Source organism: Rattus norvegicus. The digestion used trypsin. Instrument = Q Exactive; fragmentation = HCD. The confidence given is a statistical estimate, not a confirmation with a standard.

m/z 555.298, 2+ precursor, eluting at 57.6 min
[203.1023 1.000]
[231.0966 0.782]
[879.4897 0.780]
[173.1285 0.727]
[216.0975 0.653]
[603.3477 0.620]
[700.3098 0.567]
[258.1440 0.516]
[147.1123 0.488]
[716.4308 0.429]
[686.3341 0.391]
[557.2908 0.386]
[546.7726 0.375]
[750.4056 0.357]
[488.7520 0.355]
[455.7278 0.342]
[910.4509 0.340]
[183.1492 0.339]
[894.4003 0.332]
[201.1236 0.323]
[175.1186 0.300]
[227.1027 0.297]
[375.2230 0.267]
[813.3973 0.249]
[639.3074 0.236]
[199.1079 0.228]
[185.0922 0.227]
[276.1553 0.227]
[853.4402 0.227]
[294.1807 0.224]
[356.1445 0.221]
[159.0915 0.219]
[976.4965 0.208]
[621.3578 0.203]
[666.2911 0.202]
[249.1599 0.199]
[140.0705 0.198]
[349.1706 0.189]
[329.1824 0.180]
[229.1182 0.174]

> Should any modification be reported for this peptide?
Negative.

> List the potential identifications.
TEYLSQLQK
Confidence: 95%

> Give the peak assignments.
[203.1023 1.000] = a2
[231.0966 0.782] = b2
[879.4897 0.780] = y7
[173.1285 0.727] = none
[216.0975 0.653] = none
[603.3477 0.620] = y5
[700.3098 0.567] = none
[258.1440 0.516] = y2-NH3
[147.1123 0.488] = y1
[716.4308 0.429] = y6
[686.3341 0.391] = none
[557.2908 0.386] = none
[546.7726 0.375] = none
[750.4056 0.357] = none
[488.7520 0.355] = none
[455.7278 0.342] = none
[910.4509 0.340] = none
[183.1492 0.339] = none
[894.4003 0.332] = none
[201.1236 0.323] = none
[175.1186 0.300] = none
[227.1027 0.297] = none
[375.2230 0.267] = none
[813.3973 0.249] = none
[639.3074 0.236] = none
[199.1079 0.228] = none
[185.0922 0.227] = none
[276.1553 0.227] = none
[853.4402 0.227] = none
[294.1807 0.224] = none
[356.1445 0.221] = none
[159.0915 0.219] = none
[976.4965 0.208] = none
[621.3578 0.203] = none
[666.2911 0.202] = none
[249.1599 0.199] = none
[140.0705 0.198] = none
[349.1706 0.189] = none
[329.1824 0.180] = int. LSQ
[229.1182 0.174] = none
Apparently also in the isolation window: KVEEAEPEEFVVEK (3+), giving y2 at 276.1553; y3 at 375.2230; b5 at 557.2908; y5 at 621.3578; b6 at 686.3341; y6 at 750.4056; y8 at 976.4965